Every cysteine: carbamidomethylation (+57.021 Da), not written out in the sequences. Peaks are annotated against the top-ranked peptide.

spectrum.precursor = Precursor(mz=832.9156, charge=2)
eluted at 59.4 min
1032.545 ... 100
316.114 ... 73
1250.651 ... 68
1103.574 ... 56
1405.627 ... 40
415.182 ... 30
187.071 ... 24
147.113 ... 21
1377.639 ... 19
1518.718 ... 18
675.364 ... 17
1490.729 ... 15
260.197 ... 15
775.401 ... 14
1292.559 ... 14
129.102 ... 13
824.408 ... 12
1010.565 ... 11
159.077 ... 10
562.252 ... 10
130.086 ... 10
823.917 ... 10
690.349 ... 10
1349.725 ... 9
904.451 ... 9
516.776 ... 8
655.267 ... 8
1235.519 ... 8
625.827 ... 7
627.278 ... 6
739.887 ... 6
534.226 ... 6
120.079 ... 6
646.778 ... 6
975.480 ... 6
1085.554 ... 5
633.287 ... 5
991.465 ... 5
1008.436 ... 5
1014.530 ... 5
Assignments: none
ID: not identified
Observed mass: 1663.817 Da

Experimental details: Source organism: Sordaria macrospora. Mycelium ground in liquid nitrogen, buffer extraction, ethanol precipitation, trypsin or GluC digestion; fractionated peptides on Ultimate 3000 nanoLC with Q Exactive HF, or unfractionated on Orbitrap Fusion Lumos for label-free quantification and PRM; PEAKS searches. Protease for the digest: trypsin.